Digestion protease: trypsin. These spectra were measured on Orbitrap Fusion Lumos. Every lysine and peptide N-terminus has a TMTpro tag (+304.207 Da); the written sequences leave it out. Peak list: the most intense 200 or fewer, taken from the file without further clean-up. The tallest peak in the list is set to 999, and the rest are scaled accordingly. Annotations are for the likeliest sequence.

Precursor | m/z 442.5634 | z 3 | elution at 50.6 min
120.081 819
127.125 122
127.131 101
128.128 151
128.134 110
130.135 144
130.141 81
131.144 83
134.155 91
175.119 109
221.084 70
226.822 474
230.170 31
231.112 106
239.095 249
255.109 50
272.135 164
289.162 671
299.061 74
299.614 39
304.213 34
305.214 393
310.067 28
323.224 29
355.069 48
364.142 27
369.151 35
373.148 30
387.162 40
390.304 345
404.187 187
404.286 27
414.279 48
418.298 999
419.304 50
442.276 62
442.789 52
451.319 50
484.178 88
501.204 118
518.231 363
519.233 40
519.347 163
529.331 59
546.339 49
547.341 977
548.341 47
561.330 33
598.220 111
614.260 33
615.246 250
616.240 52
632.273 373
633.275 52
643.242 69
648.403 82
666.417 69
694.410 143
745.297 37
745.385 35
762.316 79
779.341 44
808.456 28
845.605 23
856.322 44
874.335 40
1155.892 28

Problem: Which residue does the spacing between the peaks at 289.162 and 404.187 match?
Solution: Here the gap is 115.025, a match for aspartate (D) with its residue mass of 115.027.

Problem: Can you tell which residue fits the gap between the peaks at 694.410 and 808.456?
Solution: With a residue mass of 114.043, asparagine (N) matches the gap of 114.046.

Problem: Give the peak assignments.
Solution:
m/z 175.119: y1
m/z 289.162: y2
m/z 404.187: y3
m/z 518.231: y4
m/z 632.273: y5
m/z 779.341: y6
m/z 418.298: b1
m/z 547.341: b2
m/z 694.410: b3
m/z 808.456: b4
m/z 272.135: y2-NH3
m/z 387.162: y3-NH3
m/z 501.204: y4-NH3
m/z 614.260: y5-H2O
m/z 615.246: y5-NH3
m/z 762.316: y6-NH3
m/z 529.331: b2-H2O
m/z 390.304: a1
m/z 519.347: a2
m/z 666.417: a3
m/z 120.081: imm(F)
m/z 305.214: whole tag
m/z 127.125: tag reporter
m/z 127.131: tag reporter
m/z 128.128: tag reporter
m/z 128.134: tag reporter
m/z 130.135: tag reporter
m/z 130.141: tag reporter
m/z 131.144: tag reporter
m/z 134.155: tag reporter
m/z 419.304: b1 isotope
m/z 519.233: y4 isotope
m/z 548.341: b2 isotope
m/z 633.275: y5 isotope

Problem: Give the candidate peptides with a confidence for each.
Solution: LEFNNDNR (confidence 0.99)

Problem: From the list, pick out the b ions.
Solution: b1, b2, b3 and b4.

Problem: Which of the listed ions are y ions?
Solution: y1, y2, y3, y4, y5 and y6.

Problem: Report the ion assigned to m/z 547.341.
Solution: The ion b2 gives the peak at m/z 547.341; it corresponds to the first 2 residues (LE), charge 1+.